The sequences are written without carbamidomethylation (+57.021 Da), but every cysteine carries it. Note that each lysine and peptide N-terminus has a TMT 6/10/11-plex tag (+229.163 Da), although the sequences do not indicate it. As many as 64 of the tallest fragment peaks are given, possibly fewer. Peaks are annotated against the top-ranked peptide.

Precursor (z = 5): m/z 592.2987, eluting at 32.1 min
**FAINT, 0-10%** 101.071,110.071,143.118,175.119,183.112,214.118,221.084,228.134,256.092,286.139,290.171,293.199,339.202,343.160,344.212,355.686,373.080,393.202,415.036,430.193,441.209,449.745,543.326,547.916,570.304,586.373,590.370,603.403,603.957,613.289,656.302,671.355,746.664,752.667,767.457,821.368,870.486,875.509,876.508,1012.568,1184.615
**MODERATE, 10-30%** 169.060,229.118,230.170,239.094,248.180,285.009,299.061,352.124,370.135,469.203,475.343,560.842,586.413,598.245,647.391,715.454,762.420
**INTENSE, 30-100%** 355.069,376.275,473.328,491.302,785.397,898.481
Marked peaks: y1 +K (376.275), y2 +V (475.343), y3 +Q (603.403), b11 2+ (821.368), b11 3+ (547.916), b13 3+ +PV (613.289), b14 3+ +E (656.302), b17 3+ +SSD (752.667), y3-NH3 (586.373), Imm-Q (101.071), Imm-H (110.071), cleaved tag (230.170)
Match: IAEFCEHVEHCPVESSDVQVK
How sure: 0.90
Could also be: n/a
Modifications: only the fixed ones
Elemental formula: C122[13C]8H203N31[15N]2O41S2
Mass error: +3.6 ppm
Explained intensity: 19%
Backbone bonds with an ion: 7 of 20
Species: Oceanidesulfovibrio marinus
Neutral mass: 2956.457 Da
Looks chimeric with: NPETGGIIDGVDK (3+), giving y2 (491.302), b3 (570.304), y3 (590.370), y4 (647.391), b4 (671.355), y5 (762.420), b6 (785.397), b7 (898.481)

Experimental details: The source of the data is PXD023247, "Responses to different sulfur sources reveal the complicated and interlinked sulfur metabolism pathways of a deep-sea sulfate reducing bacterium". Species sampled: Oceanidesulfovibrio marinus. Peptides were produced with trypsin as the protease. Fragmentation: HCD; instrument: Q Exactive Plus.